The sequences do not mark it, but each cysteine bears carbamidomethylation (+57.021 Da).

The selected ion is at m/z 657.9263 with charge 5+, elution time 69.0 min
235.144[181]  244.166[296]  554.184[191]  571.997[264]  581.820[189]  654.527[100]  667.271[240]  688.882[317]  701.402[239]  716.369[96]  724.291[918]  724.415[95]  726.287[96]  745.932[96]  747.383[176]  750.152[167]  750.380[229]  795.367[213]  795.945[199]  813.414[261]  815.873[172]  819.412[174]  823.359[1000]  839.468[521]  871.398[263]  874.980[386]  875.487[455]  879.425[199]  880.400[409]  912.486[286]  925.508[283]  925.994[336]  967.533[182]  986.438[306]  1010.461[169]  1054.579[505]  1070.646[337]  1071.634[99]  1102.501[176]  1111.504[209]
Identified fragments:
* 813.414 = y7
* 912.486 = y8
* 581.820 = y10++
* 688.882 = y12++
* 795.945 = y14++
* 839.468 = y15++
* 874.980 = y16++
* 925.508 = y17++
* 654.527 = precursor-NH3^5
* 875.487 = y16++ M+1
ID: CIHCLGVYTSNMTASTITLHLVHCRGVGK
Match probability: 90%
Modifications: only the fixed ones
Backbone bonds with an ion: 8 of 28
Protein: Activity-dependent neuroprotector homeobox protein (ADNP, Q9H2P0)
Position in protein: 664-692
Protein's organism: Homo sapiens
Observed mass: 3284.595 Da

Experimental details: Source species: Homo sapiens. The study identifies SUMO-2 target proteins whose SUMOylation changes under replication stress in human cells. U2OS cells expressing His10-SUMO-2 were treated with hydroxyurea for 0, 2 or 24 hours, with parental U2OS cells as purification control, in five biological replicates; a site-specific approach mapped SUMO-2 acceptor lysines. Experimental condition: strain: U2OS; treatment: hydroxyurea; time: 2 h; extract: His10-SUMO-2 conjugate purification (denaturing). The peptides result from digestion with trypsin. Precursors were fragmented using HCD.